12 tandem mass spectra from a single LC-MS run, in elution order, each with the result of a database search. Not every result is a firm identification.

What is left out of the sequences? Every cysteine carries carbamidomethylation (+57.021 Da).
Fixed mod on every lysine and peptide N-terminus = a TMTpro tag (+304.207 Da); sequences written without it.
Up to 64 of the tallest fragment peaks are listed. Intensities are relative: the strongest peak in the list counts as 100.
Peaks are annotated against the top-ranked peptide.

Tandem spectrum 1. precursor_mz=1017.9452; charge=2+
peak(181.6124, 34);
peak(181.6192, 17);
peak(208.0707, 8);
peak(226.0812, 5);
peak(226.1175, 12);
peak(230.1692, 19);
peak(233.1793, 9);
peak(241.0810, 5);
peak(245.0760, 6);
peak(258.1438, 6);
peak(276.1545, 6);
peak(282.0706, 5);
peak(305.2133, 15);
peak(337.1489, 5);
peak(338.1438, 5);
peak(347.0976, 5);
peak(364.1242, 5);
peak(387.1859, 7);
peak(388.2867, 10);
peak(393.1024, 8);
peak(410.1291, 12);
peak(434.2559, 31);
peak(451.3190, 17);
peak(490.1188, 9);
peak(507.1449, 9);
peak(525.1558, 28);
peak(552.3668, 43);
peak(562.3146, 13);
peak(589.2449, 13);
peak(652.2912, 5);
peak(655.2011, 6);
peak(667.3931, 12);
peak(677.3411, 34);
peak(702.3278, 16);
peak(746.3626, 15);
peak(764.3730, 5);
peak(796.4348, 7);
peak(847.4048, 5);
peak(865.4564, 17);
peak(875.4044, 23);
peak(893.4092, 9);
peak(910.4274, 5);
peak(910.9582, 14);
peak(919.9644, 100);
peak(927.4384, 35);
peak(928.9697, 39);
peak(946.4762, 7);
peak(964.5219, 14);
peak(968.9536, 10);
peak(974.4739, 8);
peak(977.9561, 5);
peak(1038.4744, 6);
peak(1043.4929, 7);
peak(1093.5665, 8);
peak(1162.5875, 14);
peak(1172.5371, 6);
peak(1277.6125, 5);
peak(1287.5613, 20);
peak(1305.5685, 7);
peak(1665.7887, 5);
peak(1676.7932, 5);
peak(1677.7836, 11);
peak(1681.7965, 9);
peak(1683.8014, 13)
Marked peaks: tag ion 305.2133; b1 434.2559; y1 451.3190; internal EVS(ph)E 525.1558; y2 552.3668; b2 562.3146; y3 667.3931; b3 677.3411; b4-H3PO4 746.3626; y4 796.4348; y5-H3PO4 865.4564; b5-H3PO4 875.4044; y6-H3PO4 964.5219; p-H3PO4++ 968.9536; b6-H3PO4 974.4739; y7-H3PO4 1093.5665
Top hit: EQDS(ph)EVS(ph)EDTK
Chance of being right: 0.99

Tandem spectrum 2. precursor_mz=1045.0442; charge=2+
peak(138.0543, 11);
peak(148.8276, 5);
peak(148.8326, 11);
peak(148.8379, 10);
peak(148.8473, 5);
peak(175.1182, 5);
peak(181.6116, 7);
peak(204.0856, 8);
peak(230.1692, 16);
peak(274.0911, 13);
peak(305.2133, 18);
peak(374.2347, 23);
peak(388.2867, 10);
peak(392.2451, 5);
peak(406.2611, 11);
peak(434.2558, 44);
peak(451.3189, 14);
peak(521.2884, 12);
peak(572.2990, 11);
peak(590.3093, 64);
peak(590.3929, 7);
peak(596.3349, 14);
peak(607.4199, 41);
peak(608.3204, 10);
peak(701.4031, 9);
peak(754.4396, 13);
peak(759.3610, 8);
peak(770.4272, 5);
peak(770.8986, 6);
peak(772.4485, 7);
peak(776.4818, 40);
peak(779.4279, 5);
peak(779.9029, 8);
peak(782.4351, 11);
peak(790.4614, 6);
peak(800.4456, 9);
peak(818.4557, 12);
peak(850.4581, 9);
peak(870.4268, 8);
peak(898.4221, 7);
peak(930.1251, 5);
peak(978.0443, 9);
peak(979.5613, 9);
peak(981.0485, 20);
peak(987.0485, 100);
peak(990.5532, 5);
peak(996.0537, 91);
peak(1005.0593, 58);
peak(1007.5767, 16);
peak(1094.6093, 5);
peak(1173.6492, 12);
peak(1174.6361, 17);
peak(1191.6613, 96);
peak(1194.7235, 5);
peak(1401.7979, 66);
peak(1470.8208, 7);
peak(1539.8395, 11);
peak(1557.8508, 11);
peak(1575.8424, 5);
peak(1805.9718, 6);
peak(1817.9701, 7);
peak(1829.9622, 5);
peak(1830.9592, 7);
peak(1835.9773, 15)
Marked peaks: tag ion 305.2133; a1 406.2611; b1 434.2558; y1 451.3189; b2 521.2884; b3-H3PO4 590.3093; y2-NH3 590.3929; y8++ 596.3349; y2 607.4199; y10++ 701.4031; b12-H3PO4++ 770.8986; y12-H3PO4++ 779.4279; b5-H3PO4 800.4456; a5 870.4268; b5 898.4221; y6-NH3 990.5532; p-H3PO4++ 996.0537; y6 1007.5767; y7 1094.6093; y8-H2O 1173.6492; y8-NH3 1174.6361; y8 1191.6613; y10 1401.7979; y11-H3PO4 1470.8208; y12-H3PO4 1557.8508
Top hit: ESS(ph)PIPSPTSDRK
Chance of being right: 0.99

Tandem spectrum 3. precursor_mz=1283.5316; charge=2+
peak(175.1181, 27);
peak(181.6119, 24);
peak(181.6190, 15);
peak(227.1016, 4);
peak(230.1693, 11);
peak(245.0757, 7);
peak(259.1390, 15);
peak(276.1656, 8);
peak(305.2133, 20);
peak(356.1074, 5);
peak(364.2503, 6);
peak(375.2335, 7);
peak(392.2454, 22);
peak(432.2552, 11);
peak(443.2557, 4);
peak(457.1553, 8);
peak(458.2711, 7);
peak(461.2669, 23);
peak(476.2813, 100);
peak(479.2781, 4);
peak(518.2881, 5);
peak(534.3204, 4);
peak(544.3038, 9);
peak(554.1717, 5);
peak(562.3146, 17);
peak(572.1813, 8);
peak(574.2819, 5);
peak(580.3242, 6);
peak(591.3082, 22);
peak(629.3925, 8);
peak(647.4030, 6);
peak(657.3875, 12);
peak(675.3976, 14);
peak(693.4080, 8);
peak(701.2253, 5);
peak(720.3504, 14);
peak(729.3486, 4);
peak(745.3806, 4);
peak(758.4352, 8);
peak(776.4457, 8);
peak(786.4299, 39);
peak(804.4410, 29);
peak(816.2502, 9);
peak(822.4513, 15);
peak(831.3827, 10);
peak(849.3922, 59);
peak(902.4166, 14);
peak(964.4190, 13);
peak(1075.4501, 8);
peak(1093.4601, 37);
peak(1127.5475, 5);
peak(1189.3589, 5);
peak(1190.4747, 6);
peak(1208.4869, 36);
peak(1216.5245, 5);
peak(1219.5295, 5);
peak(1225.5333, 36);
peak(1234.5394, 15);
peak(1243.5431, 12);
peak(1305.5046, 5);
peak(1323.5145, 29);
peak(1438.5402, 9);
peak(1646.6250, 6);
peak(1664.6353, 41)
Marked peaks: y1 175.1181; internal EP 227.1016; internal ED 245.0757; y2-NH3 259.1390; y2 276.1656; tag ion 305.2133; a1 364.2503; y3 375.2335; b1 392.2454; internal PEDD 457.1553; y4-H2O 458.2711; b2-H2O 461.2669; y4 476.2813; b2 479.2781; b3-H3PO4 562.3146; internal PEDDD 572.1813; y5-NH3 574.2819; y5 591.3082; b4-H3PO4 675.3976; internal PEDDDE 701.2253; y6 720.3504; b5-H3PO4 804.4410; y7-H2O 831.3827; y7 849.3922; b5 902.4166; y8 964.4190; y9-H2O 1075.4501; y9 1093.4601; y10-H2O 1190.4747; y10 1208.4869; b8-H2O 1225.5333; p-H3PO4++ 1234.5394; b8 1243.5431; y11-H2O 1305.5046; y11 1323.5145; y12 1438.5402; y14-H2O 1646.6250; y14 1664.6353
Top hit: SST(ph)LEPEDDDEDEEDTVTR
Chance of being right: 0.85
Other possibilities: SS(ph)TLEPEDDDEDEEDTVTR [0.15]
Positional isomers that this scan does not fully resolve.

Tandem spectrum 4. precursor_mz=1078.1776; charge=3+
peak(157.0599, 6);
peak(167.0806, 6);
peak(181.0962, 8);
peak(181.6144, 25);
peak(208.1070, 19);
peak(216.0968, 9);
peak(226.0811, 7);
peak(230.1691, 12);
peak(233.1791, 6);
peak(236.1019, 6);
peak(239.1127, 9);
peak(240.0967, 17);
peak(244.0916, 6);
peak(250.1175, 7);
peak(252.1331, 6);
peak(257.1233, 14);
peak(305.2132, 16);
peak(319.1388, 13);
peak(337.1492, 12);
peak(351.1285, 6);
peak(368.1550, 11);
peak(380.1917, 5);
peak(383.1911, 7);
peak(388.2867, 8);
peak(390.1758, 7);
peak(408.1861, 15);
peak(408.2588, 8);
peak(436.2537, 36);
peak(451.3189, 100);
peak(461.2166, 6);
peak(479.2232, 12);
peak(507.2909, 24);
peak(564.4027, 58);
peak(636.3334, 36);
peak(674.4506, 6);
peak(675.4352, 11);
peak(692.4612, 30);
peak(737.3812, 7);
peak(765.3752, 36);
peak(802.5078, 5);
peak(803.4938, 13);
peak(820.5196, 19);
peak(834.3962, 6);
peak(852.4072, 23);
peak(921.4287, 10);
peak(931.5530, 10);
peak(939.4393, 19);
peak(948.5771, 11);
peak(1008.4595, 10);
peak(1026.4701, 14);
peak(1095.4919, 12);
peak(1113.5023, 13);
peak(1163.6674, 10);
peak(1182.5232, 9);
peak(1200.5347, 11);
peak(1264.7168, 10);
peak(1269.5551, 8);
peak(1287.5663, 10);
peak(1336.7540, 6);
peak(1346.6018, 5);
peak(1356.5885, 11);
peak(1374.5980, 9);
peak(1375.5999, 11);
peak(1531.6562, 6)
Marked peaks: internal SQ 216.0968; internal QQ 257.1233; tag ion 305.2132; a1 408.2588; b1 436.2537; y1 451.3189; b2 507.2909; y2 564.4027; b3 636.3334; y3-H2O 674.4506; y3-NH3 675.4352; y3 692.4612; a4 737.3812; b4 765.3752; y4-H2O 802.5078; y4-NH3 803.4938; y4 820.5196; b5-H2O 834.3962; b5 852.4072; b6-H2O 921.4287; y5-NH3 931.5530; b6 939.4393; y5 948.5771; b7-H2O 1008.4595; b7 1026.4701; b8-H2O 1095.4919; b8 1113.5023; y7 1163.6674; b9-H2O 1182.5232; b9 1200.5347; y8 1264.7168; b10-H2O 1269.5551; b10 1287.5663; a11 1346.6018; b11-H2O 1356.5885; b11 1374.5980; b11 M+1 1375.5999
Top hit: MAEESSSSSSSSS(ph)PTAATSQQQQLK
Chance of being right: 0.75
Other possibilities: MAEESSSSSSSSSPT(ph)AATSQQQQLK [0.10]; MAEESSSSSSSS(ph)SPTAATSQQQQLK [0.10]
Positional isomers that this scan does not fully resolve.

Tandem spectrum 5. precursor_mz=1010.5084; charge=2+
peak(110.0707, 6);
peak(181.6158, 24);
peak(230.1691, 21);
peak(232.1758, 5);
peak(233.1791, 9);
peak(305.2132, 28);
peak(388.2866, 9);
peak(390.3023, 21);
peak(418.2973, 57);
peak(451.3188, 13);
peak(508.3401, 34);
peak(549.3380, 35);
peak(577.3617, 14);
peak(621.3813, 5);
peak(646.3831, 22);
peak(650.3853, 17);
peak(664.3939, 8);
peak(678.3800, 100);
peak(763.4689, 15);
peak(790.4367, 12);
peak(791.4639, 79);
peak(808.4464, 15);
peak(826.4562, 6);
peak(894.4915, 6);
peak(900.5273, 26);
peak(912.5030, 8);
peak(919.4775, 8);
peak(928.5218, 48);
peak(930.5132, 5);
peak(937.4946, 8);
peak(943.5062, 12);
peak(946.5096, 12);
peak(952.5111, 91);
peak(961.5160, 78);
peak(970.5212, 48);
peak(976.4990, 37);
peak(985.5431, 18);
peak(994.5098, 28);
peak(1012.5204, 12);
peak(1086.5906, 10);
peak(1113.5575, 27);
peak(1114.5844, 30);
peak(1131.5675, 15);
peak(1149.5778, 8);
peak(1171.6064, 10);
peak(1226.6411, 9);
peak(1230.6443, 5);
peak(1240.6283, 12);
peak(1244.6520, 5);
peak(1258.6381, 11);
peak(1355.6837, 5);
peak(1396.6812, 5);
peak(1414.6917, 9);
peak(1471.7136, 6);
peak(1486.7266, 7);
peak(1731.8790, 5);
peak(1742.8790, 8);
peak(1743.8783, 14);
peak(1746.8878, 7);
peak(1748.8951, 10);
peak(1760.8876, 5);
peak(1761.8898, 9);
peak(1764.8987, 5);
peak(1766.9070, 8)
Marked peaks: imm. H 110.0707; tag ion 305.2132; a1 390.3023; b1 418.2973; y1 451.3188; y2 508.3401; b2 549.3380; y3-H3PO4 577.3617; a3 650.3853; y4-H3PO4 664.3939; b3 678.3800; a4 763.4689; b4 791.4639; y6-H3PO4 808.4464; a5 900.5273; b5 928.5218; y7-H3PO4 937.4946; p-H3PO4++ 961.5160; b6 985.5431; y8-H3PO4 994.5098; a7 1086.5906; b7 1114.5844; y9-H3PO4 1131.5675; b8 1171.6064; a9 1230.6443; b9-H2O 1240.6283; y10-H3PO4 1244.6520; b9 1258.6381; b11-H3PO4 1414.6917; b12-H3PO4 1471.7136
Top hit: LMELHGEGSSS(ph)GK
Chance of being right: 0.90
Other possibilities: LMELHGEGSS(ph)SGK [0.05]
Positional isomers that this scan does not fully resolve.

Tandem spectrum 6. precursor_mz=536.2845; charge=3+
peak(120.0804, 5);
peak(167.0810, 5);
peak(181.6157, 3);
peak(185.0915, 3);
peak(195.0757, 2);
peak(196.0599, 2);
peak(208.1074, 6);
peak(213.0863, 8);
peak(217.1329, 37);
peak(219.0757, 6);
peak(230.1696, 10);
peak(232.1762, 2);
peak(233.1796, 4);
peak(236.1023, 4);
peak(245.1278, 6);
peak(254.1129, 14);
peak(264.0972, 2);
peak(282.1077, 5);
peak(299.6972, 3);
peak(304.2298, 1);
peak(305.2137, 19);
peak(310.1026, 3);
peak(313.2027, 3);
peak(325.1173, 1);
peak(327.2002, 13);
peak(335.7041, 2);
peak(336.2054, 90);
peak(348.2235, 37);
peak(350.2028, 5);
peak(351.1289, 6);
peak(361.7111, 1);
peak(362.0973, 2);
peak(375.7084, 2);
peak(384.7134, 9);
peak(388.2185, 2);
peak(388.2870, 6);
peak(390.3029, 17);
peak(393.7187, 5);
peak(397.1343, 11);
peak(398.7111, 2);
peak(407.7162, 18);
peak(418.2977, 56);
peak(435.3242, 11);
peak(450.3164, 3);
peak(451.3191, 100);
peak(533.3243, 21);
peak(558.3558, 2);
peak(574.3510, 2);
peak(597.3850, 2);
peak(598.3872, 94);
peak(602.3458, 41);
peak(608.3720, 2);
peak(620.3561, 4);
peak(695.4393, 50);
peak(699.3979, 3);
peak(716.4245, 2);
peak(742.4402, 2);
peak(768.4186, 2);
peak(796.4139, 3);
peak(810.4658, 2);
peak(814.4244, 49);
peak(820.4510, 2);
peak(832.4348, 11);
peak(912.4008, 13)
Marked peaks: imm. F 120.0804; internal PD-CO 185.0915; internal PD 213.0863; internal PF-CO 217.1329; internal PF 245.1278; y2++ 299.6972; tag ion 305.2137; y3++ 348.2235; a1 390.3029; b1 418.2977; y1 451.3191; b2 533.3243; y2 598.3872; b3-H3PO4 602.3458; y3 695.4393; b4-H3PO4 699.3979; y4 810.4658; b5-H3PO4 814.4244; b5 912.4008
Top hit: LDS(ph)PDPFK
Chance of being right: 0.99

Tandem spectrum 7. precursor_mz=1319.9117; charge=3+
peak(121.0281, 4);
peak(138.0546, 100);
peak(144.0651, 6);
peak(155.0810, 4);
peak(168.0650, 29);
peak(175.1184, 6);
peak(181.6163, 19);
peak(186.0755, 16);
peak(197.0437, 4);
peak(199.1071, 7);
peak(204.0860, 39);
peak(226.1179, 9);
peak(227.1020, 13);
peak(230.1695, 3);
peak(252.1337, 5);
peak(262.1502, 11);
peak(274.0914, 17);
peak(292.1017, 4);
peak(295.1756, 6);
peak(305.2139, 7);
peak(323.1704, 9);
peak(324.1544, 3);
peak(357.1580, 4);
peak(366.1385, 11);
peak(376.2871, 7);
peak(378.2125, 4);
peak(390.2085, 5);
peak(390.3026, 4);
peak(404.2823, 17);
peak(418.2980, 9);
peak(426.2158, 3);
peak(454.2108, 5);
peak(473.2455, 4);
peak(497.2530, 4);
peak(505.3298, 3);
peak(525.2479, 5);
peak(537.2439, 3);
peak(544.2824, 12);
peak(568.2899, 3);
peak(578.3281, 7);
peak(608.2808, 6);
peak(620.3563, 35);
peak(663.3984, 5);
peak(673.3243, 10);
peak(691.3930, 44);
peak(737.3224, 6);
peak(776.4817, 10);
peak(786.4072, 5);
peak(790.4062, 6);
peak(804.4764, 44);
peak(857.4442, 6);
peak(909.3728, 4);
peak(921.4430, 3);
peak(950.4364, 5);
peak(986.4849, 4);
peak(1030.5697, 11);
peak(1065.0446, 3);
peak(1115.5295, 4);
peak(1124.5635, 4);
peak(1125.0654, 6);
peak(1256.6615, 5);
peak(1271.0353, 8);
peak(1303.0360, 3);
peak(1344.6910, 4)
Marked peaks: y1 175.1184; internal PGA 226.1179; internal PPG 252.1337; y2 262.1502; tag ion 305.2139; internal PPGA 323.1704; internal PEP 324.1544; internal PGAM 357.1580; a1 376.2871; y3 390.2085; b1 404.2823; internal PPGAM 454.2108; y4-CH4SO 473.2455; b2 505.3298; internal PPGAMA 525.2479; y4 537.2439; y5-CH4SO 544.2824; y5 608.2808; b3 620.3563; a4 663.3984; y6-CH4SO 673.3243; b4 691.3930; y6 737.3224; a5 776.4817; y7-CH4SO 786.4072; b5 804.4764; y8-CH4SO 857.4442; y8 921.4430; y9-CH4SO 986.4849; b7 1030.5697; y10-CH4SO 1115.5295; b9 1256.6615
Top hit: VTDALPEPEPPGAMAAS(ph)EDEEEEEEALEAM(ox)QSR
Chance of being right: 0.90

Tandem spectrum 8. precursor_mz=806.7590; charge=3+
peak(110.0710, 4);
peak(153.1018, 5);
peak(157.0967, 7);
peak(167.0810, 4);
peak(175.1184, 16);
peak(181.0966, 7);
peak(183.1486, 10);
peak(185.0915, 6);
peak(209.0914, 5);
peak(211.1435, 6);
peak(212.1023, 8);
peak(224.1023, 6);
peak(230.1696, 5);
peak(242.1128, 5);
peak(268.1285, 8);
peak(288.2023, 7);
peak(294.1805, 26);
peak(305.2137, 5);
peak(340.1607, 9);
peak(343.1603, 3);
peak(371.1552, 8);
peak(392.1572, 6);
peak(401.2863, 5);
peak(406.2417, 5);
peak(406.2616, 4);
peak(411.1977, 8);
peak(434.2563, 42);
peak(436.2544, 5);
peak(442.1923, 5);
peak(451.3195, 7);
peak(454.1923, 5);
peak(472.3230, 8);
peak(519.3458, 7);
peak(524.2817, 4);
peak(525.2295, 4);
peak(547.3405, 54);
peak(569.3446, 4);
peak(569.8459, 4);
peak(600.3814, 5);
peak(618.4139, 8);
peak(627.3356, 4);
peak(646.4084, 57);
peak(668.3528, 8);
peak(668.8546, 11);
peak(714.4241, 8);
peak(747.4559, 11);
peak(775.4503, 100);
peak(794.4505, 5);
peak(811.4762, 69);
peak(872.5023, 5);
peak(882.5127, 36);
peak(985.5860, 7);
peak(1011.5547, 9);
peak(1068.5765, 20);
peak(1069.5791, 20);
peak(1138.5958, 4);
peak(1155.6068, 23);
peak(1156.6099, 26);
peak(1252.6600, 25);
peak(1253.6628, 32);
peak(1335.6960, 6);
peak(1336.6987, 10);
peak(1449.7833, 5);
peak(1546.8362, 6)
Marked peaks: internal PS-CO 157.0967; internal PS-H2O 167.0810; y1 175.1184; internal PL-CO 183.1486; internal PS 185.0915; internal PL 211.1435; internal PN 212.1023; internal PSG-H2O 224.1023; internal PSG 242.1128; y2 288.2023; tag ion 305.2137; internal PNQ 340.1607; internal PSGE 371.1552; internal PLT(ph) 392.1572; y3 401.2863; y7++ 406.2417; a1 406.2616; internal APNQ 411.1977; b1 434.2563; internal PSGEA 442.1923; y4 472.3230; a2 519.3458; internal PNQAL 524.2817; b2 547.3405; y5 600.3814; a3 618.4139; b3 646.4084; y13-H3PO4++ 668.3528; y13-H3PO4++ M+1 668.8546; y6 714.4241; a4 747.4559; b4 775.4503; y7-NH3 794.4505; y7 811.4762; b5 872.5023; y8 882.5127; b6 985.5860; y9 1011.5547; y10 1068.5765; y10 M+1 1069.5791; y11 1155.6068; y11 M+1 1156.6099; y12 1252.6600; y12 M+1 1253.6628; y13-H3PO4 1335.6960; y13-H3PO4 M+1 1336.6987
Top hit: ELVEPLT(ph)PSGEAPNQALLR
Chance of being right: 0.99

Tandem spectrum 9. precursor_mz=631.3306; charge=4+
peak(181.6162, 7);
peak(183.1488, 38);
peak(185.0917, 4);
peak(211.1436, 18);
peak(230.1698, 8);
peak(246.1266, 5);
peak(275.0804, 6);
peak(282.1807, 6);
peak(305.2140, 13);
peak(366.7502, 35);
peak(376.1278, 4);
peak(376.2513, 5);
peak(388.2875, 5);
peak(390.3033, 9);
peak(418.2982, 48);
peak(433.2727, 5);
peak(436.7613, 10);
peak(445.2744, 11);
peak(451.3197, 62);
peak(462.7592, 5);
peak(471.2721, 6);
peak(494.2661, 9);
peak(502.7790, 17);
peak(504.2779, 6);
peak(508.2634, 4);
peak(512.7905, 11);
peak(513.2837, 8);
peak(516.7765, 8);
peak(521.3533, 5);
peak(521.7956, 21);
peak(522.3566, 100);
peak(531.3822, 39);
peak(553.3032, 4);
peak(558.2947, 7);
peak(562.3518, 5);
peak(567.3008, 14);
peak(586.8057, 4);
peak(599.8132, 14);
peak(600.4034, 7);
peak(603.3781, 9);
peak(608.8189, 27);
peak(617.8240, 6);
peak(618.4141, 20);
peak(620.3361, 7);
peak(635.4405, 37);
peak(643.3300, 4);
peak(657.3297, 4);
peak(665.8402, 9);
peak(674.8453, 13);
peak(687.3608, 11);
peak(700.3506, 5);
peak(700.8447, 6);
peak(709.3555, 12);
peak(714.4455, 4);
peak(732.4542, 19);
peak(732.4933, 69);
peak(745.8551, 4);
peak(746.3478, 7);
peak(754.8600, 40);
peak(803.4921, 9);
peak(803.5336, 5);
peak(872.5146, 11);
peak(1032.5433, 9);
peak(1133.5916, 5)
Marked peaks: internal PL-CO 183.1488; internal PL 211.1436; internal NC 275.0804; internal LAP 282.1807; tag ion 305.2140; y4++ 366.7502; internal TNC 376.1278; a1 390.3033; b1 418.2982; y1 451.3197; y2 522.3566; b2 531.3822; b3-H2O 600.4034; b3 618.4141; y3 635.4405; b4-H2O 714.4455; b4 732.4542; y4 732.4933; b5 803.4921; y5 803.5336; b6-H3PO4 872.5146; b7-H3PO4 1032.5433; b8-H3PO4 1133.5916
Top hit: IISNAS(ph)CTTNCLAPLAK
Chance of being right: 0.99

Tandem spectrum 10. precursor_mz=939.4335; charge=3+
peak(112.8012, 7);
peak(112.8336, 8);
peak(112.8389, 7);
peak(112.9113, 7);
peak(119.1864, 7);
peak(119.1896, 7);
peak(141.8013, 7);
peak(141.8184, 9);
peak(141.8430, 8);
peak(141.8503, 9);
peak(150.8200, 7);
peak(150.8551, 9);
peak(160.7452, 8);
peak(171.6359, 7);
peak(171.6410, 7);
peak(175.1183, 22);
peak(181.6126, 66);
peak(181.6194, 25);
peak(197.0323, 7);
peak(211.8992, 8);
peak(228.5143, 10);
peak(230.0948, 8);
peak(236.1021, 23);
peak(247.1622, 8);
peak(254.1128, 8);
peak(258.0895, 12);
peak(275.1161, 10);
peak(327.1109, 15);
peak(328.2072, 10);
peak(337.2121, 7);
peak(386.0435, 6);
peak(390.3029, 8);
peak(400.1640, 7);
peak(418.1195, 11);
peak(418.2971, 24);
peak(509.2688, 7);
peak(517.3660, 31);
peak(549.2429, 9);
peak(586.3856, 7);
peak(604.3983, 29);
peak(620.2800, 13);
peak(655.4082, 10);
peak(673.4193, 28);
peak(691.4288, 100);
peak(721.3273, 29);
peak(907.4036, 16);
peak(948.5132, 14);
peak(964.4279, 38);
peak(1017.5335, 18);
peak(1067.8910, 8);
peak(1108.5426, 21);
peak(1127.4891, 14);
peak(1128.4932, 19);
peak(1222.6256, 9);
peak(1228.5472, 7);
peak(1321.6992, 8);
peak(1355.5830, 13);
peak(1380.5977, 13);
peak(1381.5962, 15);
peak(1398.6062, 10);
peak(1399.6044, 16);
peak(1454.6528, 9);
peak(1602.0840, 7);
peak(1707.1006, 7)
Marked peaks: y1 175.1183; internal PC-CO 230.0948; internal PC 258.0895; a1 390.3029; internal PCC 418.1195; b1 418.2971; b2 517.3660; y4 549.2429; b3-H2O 586.3856; b3 604.3983; y5 620.2800; b4-H2O 673.4193; b4 691.4288; y6 721.3273; y7 907.4036; b6 948.5132; y8 964.4279; b7 1108.5426; y9 1127.4891; y10 1228.5472; y12-H3PO4 1398.6062; y12-H3PO4 M+1 1399.6044
Top hit: LVSSPCCIVTS(ph)TYGWTANMER
Chance of being right: 0.65
Other possibilities: LVSSPCCIVT(ph)STYGWTANMER [0.30]
Positional isomers that this scan does not fully resolve.

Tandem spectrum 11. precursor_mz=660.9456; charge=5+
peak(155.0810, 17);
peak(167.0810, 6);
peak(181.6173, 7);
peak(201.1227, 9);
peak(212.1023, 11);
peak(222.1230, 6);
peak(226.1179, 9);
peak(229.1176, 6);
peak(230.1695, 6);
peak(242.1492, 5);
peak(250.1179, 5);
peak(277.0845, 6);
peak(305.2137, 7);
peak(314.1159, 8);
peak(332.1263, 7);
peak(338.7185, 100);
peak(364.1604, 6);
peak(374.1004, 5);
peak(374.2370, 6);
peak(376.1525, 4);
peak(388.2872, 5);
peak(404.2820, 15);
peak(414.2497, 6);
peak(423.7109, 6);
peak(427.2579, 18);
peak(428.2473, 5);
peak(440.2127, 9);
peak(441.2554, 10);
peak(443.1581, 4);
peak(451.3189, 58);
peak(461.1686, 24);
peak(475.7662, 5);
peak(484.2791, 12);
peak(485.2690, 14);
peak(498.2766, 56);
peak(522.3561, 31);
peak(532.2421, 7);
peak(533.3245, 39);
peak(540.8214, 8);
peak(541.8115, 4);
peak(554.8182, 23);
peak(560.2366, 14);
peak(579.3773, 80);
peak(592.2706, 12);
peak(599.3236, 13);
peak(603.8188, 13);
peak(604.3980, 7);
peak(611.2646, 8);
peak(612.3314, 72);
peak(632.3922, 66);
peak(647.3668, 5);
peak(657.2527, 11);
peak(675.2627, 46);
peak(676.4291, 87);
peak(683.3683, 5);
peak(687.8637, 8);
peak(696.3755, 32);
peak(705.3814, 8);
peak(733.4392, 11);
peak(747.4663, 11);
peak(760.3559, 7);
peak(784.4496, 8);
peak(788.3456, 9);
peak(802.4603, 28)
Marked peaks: internal PG 155.0810; internal VT 201.1227; internal PN 212.1023; internal APG 226.1179; internal EV 229.1176; internal IQ 242.1492; internal M(ox)E 277.0845; tag ion 305.2137; internal PSM(ox)-H2O 314.1159; internal PSM(ox) 332.1263; y4++ 338.7185; y5++ 374.2370; internal M(ox)EV 376.1525; b1 404.2820; internal PNLD 440.2127; y1 451.3189; internal PSM(ox)E 461.1686; y2 522.3561; b2 533.3245; internal PSM(ox)EV 560.2366; y3 579.3773; a3 604.3980; b3 632.3922; internal PSM(ox)EVD 675.2627; y4 676.4291; b4 733.4392; y5 747.4663; b5-H3PO4 802.4603
Top hit: VEVTS(ph)PNLDVSLPSM(ox)EVDIQAPGAK
Chance of being right: 0.85
Other possibilities: anything else [0.15]

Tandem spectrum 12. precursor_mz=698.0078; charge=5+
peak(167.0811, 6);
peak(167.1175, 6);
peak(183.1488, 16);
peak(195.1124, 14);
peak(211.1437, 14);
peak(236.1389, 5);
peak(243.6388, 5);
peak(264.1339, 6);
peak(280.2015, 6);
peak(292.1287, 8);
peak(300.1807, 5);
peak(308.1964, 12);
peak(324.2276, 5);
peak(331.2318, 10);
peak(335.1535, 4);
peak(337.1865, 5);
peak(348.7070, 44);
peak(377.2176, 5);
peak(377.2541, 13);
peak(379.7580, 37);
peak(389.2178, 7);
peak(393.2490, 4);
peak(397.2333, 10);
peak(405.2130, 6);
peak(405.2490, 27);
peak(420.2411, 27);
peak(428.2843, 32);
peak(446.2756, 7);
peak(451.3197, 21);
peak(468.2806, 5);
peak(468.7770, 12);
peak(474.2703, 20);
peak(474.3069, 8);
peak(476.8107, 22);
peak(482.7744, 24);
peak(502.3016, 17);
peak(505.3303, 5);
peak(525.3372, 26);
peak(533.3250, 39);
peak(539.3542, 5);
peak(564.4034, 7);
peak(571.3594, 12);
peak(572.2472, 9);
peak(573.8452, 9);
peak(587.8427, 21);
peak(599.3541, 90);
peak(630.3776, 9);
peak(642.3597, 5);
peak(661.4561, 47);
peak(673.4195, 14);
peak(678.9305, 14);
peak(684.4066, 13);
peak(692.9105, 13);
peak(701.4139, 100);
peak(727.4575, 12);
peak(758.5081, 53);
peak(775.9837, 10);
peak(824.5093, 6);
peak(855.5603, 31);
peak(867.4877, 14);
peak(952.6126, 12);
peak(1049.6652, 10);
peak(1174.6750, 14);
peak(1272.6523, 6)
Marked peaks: internal PP-CO 167.1175; internal IP-CO 183.1488; internal PP 195.1124; internal IP 211.1437; internal PPL 308.1964; internal LPL 324.2276; y3++ 331.2318; y4++ 379.7580; internal PPPP 389.2178; internal PPLP 405.2490; b1 420.2411; y5++ 428.2843; y1 451.3197; internal PLLSG 468.2806; y6++ 476.8107; internal PPPPL 502.3016; a2 505.3303; y7++ 525.3372; b2 533.3250; y2 564.4034; internal PS(ph)PPL 572.2472; internal PPPPPL 599.3541; b3 630.3776; y3 661.4561; a4 673.4195; y10++ 678.9305; b4 701.4139; y11++ 727.4575; y4 758.5081; y12++ 775.9837; y13++ 824.5093; y5 855.5603; b6-H3PO4 867.4877; y6 952.6126; y7 1049.6652; b9-H3PO4 1174.6750; b9 1272.6523
Top hit: DIPAPS(ph)PPLPLLSGVPPPPPLPPPPPIK
Chance of being right: 0.99

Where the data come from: Sample source (organism): Homo sapiens. The study asks how inhibition of Aurora kinase B with barasertib changes protein phosphorylation in wild-type and Cdh1 mutant RPE1 cells. Conditions were multiplexed with TMT16 labelling, and phosphopeptides were enriched and analysed; both runs hold the pooled labelled mix. The sample: strain: RPE1; material: cells; tmt mix: wild type and Cdh1 mutant, barasertib and untreated. The peptides result from digestion with trypsin. Acquisition: HCD on Orbitrap Eclipse.